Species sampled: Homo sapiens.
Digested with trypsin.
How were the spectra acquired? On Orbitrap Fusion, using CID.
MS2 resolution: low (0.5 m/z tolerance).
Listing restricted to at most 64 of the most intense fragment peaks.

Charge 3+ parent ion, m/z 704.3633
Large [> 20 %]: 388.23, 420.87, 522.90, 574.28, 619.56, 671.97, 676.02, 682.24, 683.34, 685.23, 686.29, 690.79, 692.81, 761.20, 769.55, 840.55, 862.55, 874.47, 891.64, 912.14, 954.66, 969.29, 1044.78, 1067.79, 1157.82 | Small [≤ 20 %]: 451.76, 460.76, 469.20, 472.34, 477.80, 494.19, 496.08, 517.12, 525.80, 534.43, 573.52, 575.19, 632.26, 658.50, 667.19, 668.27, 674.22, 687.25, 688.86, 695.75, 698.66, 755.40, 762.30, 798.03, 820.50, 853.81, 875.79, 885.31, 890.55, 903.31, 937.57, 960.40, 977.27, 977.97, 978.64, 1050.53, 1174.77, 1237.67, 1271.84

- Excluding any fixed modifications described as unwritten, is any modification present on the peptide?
  Yes, it carries a TMT 6/10/11-plex tag on the N-terminus, carbamidomethylation on C3 and acetylation on K6.

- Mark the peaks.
  y3 = 388.23; y5 = 574.28; y7 = 840.55; y7++ = 420.87; y8 = 954.66; y8++ = 477.80; y9 = 1067.79; y9++ = 534.43; y10 = 1237.67; y10++ = 619.56; y11++ = 676.02; y12+++ = 494.19; y13++ = 820.50; y14++ = 885.31; b2 = 472.34; b5 = 874.47; b6 = 1044.78; b6++ = 522.90; b7 = 1157.82; b8 = 1271.84; b10++ = 769.55; b11++ = 798.03; b12++ = 862.55; b13++ = 912.14; b14++ = 969.29; b12-H2O++ = 853.81; b13-H2O++ = 903.31; precursor-H2O+++ = 698.66; y5 M+1 = 575.19

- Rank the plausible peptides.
  (+229.16)-IEC(+57.02)EIK(+42.01)INHEGEVNR (prob. 99%)

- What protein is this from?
  Histone-binding protein RBBP7 (RBBP7, Q16576), residues 114 to 128.

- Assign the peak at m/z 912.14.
  m/z 912.14: b13++, the first 13 residues (IECEIKINHEGEV), charge 2+.

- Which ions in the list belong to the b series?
  b2, b5, b6, b7, b8, b10, b11, b12, b13 and b14.

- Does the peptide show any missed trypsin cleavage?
  Count: 0.